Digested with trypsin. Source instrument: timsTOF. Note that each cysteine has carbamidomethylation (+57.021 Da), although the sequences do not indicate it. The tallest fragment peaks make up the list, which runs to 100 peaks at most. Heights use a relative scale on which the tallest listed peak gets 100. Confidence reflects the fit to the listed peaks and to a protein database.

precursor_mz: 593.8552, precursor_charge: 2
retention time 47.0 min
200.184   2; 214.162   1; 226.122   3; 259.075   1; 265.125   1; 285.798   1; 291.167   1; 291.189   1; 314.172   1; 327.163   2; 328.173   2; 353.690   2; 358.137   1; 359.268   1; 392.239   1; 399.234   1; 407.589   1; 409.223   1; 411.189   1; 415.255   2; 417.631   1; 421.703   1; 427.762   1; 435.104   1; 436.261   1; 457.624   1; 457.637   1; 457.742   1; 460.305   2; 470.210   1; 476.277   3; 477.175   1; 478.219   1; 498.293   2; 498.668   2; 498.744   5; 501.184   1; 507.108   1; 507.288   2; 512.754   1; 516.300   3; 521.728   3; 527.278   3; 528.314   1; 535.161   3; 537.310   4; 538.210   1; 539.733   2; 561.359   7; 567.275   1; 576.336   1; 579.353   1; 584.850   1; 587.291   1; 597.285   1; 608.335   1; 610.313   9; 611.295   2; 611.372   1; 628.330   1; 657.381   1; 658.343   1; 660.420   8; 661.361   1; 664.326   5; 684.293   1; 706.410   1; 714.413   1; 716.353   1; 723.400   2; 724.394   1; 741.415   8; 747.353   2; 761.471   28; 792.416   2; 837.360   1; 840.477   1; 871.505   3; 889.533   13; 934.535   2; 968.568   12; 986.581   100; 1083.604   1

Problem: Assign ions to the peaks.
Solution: y3 359.268; y4 460.305; y5 561.359; y6 660.420; y7 761.471; y8 889.533; y9 986.581; y10++ 537.310; b5 527.278; y8-H2O 871.505; y8-H2O++ 436.261; y9-H2O 968.568; y10-H2O++ 528.314; b6-H2O 608.335; parent-H2O++ 584.850; int(PQT) 327.163; int(VTTI) 415.255; int(PQTVTT) 628.330

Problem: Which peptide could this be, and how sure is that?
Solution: LSPQTVTTIVK
Conf.: 99%
Other candidates: nothing close

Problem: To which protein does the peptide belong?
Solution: Grancalcin (GCA, F1N7I6), residues 139 to 149.